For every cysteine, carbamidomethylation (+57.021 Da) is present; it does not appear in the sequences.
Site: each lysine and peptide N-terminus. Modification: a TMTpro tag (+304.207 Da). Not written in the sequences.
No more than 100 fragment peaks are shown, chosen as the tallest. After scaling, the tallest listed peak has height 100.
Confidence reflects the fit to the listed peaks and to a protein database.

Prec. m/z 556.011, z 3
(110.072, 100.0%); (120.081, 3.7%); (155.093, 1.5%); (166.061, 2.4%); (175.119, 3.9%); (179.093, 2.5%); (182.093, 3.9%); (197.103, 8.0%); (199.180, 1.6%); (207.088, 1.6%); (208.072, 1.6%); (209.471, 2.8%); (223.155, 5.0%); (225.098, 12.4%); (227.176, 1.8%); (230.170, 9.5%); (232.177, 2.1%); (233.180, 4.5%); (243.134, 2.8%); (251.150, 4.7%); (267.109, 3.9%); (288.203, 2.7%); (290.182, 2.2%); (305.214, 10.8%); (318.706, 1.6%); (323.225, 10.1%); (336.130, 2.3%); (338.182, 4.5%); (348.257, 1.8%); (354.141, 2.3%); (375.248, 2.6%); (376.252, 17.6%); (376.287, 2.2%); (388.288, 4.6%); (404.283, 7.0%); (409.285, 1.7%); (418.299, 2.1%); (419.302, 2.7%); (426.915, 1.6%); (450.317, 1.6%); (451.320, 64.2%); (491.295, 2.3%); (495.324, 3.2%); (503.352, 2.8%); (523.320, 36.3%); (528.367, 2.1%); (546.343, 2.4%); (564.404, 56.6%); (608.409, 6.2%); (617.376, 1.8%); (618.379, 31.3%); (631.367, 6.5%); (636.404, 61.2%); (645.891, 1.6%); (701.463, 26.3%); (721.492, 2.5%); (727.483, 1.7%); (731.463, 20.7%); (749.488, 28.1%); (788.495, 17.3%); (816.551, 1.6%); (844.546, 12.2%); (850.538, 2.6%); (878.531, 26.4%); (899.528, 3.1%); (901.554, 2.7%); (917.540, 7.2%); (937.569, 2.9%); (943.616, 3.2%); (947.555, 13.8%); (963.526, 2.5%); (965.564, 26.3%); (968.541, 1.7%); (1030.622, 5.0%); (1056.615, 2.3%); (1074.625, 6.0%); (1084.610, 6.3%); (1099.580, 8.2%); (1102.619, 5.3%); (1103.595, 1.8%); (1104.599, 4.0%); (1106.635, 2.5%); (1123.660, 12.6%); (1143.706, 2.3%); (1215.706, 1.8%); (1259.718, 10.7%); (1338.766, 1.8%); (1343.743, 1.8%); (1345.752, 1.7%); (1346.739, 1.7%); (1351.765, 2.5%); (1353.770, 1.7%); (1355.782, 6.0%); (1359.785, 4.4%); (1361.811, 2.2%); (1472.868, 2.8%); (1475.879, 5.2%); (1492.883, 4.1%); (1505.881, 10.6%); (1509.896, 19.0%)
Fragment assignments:
m/z 451.320: y1 +K
m/z 564.404: y2 +L
m/z 701.463: y3 +H
m/z 788.495: y4 +S
m/z 917.540: y5 +E
m/z 1030.622: y6 +L
m/z 1143.706: y7 +L
m/z 645.891: y8++ +F
m/z 376.252: b1 +A
m/z 523.320: b2 +F
m/z 636.404: b3 +L
m/z 749.488: b4 +L
m/z 878.531: b5 +E
m/z 965.564: b6 +S
m/z 1102.619: b7 +H
m/z 1215.706: b8 +L
m/z 899.528: y5-H2O
m/z 947.555: b6-H2O
m/z 1084.610: b7-H2O
m/z 348.257: a1
m/z 495.324: a2
m/z 608.409: a3
m/z 721.492: a4
m/z 850.538: a5
m/z 937.569: a6
m/z 1074.625: a7
m/z 197.103: SH-CO internal
m/z 199.180: LL-CO internal
m/z 207.088: SH-H2O internal
m/z 223.155: HL-CO internal
m/z 225.098: SH internal
m/z 227.176: LL internal
m/z 243.134: LE internal
m/z 251.150: HL internal
m/z 336.130: ESH-H2O internal
m/z 338.182: SHL internal
m/z 354.141: ESH internal
m/z 110.072: imm H
m/z 120.081: imm F
m/z 305.214: cleaved tag
Sequences that fit:
- AFLLESHLK: 99%
Elemental formula: C66[13C]14H130N14[15N]4O19
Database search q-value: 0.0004
Protein: Chromosome alignment-maintaining phosphoprotein 1 (CHAMP1, A0A9F5IPV4)
Position in protein: 988-996
Organism: Python bivittatus

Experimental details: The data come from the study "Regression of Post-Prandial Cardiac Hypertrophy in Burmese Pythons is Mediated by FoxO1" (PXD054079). Organism: Python bivittatus. Conditions of this sample: material: heart ventricle tissue; mixed: pooled feeding timepoints (TMT multiplex). enzyme=trypsin. Spectra from Q Exactive HF-X. Fragment m/z values are singly charged equivalents where a charge could be assigned, and as recorded otherwise.